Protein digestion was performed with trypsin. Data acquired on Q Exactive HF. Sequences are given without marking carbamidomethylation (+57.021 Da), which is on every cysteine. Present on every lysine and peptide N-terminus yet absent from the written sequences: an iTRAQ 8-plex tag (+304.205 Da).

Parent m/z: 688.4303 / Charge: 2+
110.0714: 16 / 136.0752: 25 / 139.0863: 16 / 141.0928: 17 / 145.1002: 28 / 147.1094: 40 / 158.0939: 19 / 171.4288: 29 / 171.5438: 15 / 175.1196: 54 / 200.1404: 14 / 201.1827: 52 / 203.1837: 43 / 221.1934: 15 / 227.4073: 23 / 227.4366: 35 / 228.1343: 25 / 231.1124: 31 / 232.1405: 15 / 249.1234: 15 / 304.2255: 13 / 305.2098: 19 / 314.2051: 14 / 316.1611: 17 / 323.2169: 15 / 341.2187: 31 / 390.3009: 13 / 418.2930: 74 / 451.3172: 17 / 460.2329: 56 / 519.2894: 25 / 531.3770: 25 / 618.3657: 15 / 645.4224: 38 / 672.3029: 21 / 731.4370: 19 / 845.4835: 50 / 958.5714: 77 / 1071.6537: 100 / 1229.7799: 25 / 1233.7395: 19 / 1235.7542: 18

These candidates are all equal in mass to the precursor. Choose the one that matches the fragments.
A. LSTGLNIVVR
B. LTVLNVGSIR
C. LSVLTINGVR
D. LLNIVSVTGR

The answer is D. Matched b and y ions: 3 for A, 3 for B, 3 for C and 10 for D.

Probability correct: 0.99
Annotation: y1-NH3+ (158.0939), y1+ (175.1196), y2+ (232.1405), whole tag (305.2098), y3-NH3+ (316.1611), int. LNI (341.2187), a1+ (390.3009), b1+ (418.2930), y5+ (519.2894), b2+ (531.3770), y6+ (618.3657), b3+ (645.4224), y7+ (731.4370), y8+ (845.4835), y9+ (958.5714)